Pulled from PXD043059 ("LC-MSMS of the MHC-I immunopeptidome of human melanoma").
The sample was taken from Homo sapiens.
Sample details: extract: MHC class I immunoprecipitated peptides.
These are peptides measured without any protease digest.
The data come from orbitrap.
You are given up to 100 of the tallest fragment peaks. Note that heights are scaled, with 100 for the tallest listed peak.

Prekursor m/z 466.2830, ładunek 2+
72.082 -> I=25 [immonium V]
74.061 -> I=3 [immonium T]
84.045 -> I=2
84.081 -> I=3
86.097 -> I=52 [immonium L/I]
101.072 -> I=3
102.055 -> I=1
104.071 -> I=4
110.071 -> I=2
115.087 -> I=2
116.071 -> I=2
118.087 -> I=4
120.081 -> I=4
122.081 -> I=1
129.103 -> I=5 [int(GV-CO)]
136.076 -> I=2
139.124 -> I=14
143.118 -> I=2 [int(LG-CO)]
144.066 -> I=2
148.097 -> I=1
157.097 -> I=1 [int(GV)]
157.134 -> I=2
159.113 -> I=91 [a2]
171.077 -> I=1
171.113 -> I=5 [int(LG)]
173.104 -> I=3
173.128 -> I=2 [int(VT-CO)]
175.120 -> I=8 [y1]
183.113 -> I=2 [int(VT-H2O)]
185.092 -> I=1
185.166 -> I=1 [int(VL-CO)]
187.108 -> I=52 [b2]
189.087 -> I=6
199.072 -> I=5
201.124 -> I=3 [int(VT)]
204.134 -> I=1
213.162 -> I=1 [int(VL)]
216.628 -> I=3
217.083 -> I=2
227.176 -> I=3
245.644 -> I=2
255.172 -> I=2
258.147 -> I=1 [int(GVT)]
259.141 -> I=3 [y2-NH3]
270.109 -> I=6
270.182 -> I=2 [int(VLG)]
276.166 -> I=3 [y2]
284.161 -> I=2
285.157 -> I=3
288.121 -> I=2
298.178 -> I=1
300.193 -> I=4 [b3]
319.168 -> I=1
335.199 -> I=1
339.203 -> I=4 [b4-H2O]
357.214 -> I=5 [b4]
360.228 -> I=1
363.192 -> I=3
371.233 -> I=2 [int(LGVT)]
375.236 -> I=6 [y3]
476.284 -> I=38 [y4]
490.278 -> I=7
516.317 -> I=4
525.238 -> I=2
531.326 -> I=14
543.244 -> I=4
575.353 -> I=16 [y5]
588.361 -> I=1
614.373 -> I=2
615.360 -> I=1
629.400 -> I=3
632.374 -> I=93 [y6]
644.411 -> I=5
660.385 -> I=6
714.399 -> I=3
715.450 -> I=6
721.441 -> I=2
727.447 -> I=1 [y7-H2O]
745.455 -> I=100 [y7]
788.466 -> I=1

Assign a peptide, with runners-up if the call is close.
- SVLGVTVTR | 99%

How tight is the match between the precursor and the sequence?
The calculated m/z equals 466.2822; accordingly, the error equals +1.7 ppm.

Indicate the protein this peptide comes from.
Disco-interacting protein 2 homolog C (DIP2C, Q9Y2E4), residues 506 to 514.

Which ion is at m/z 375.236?
Ion y3 is the peak at m/z 375.236: the last 3 residues (VTR), charge 1+.